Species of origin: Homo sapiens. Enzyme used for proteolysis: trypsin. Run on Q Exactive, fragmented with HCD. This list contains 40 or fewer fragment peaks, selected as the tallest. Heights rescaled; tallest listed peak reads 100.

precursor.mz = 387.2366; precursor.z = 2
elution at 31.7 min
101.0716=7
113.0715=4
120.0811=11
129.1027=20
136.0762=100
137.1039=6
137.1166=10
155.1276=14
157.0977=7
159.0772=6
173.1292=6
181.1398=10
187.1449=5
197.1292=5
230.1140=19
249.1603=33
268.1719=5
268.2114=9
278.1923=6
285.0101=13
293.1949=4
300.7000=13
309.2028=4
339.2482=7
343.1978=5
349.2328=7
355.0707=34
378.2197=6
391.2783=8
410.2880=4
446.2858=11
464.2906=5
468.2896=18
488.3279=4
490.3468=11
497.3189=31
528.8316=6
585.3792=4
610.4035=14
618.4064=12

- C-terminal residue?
  K = lysine.

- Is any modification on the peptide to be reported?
  Yes. What should be reported: a heavy SILAC label on K7.

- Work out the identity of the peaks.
  136.0762: imm(Y) | 249.1603: y5 2+ | 497.3189: y5 | 230.1140: int SAA | 155.1276: y1 | 610.4035: y6 | 137.1166: y1-H2O | 268.2114: y2 | 339.2482: y3 | 159.0772: int SA | 343.1978: int LSAA | 410.2880: y4

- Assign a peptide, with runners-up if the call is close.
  {"YLSAALK[Label:13C(6)15N(2)]": "firm"}

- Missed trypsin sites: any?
  It has none.

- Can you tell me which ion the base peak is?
  The peak at m/z 136.0762 is assigned to imm(Y), which represents the immonium ion of tyrosine.

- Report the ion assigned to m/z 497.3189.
  Peak at m/z 497.3189, assigned y5: the last 5 residues (SAALK), charge 1+.